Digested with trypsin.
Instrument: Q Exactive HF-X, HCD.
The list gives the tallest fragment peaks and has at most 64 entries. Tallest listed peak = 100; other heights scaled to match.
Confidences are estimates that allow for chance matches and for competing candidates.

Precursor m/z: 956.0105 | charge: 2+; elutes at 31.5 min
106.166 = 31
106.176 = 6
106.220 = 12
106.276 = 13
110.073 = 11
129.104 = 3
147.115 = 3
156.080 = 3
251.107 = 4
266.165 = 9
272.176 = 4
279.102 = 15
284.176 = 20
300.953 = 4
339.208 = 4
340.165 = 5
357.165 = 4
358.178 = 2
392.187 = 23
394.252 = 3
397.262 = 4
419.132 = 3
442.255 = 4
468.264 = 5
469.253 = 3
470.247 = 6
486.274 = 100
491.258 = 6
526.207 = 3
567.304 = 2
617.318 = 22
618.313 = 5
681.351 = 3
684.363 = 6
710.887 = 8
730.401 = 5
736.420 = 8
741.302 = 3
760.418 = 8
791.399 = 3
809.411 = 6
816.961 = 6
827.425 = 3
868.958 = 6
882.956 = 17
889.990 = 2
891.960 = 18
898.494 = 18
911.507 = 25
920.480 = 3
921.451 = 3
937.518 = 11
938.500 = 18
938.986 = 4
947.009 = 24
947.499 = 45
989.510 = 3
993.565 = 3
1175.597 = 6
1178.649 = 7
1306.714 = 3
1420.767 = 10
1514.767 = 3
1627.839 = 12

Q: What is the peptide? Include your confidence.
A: DYLVNQGQTRPNQLHK
Certainty: confident, 99%

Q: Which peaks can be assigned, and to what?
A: parent-NH3++ at 947.499, parent-H2O++ at 947.009, b3 at 392.187, y2 at 284.176, y15++ at 898.494, b15++ at 882.956, b2 at 279.102, b14 at 1627.839, immonium H at 110.073, y12 at 1420.767, y2-H2O at 266.165, y13++ at 760.418, y12++ at 710.887, y6 at 736.420, y10 at 1178.649, y14++ at 816.961, b10 at 1175.597, b4 at 491.258, int PNQ at 340.165, a2 at 251.107, y3 at 397.262, b13 at 1514.767, y1-H2O at 129.104, y8 at 993.565, y11 at 1306.714, y1 at 147.115, y15-NH3++ at 889.990

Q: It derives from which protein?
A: Mini-ribonuclease 3 (mrnC, A0A2R7ZQV2, Carnobacterium divergens), residues 41 to 56.

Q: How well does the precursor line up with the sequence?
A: The error is +16.0 ppm, given a calculated m/z of 955.9952.

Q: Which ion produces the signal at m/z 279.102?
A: Assignment for m/z 279.102: b2, i.e. the first 2 residues (DY), charge 1+.